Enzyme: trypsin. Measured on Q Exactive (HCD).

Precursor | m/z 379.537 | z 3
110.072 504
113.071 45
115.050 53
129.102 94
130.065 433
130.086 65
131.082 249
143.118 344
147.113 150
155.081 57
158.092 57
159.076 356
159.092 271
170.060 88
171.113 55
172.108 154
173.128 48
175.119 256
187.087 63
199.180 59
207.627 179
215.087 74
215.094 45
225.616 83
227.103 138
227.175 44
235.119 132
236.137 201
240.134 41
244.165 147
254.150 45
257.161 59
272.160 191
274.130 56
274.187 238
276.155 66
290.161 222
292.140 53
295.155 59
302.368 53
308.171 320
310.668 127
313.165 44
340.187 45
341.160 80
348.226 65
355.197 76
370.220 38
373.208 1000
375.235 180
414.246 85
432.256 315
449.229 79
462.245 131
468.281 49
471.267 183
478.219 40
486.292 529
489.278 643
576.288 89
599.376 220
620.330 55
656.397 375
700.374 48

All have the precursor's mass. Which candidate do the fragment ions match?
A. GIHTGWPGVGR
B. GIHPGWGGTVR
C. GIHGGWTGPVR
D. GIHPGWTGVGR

B, i.e. GIHPGWGGTVR. For the b and y ions, the match counts are 3 for A, 8 for B, 4 for C and 5 for D.

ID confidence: 99%
Ion assignments: 175.119 is y(1) | 274.187 is y(2) | 375.235 is y(3) | 432.256 is y(4) | 489.278 is y(5) | 171.113 is b(2) | 308.171 is b(3) | 462.245 is b(5) | 158.092 is y(1)-NH3 | 257.161 is y(2)-NH3 | 414.246 is y(4)-H2O | 207.627 is y(4)-H2O 2+ | 471.267 is y(5)-H2O | 236.137 is y(5)-H2O 2+ | 290.161 is b(3)-H2O | 143.118 is a(2) | 115.050 is int. GG | 131.082 is int. GT-CO | 155.081 is int. PG | 159.076 is int. GT | 235.119 is int. HP | 292.140 is int. HPG | 341.160 is int. PGW | 478.219 is int. HPGW | 110.072 is H immonium | 159.092 is W immonium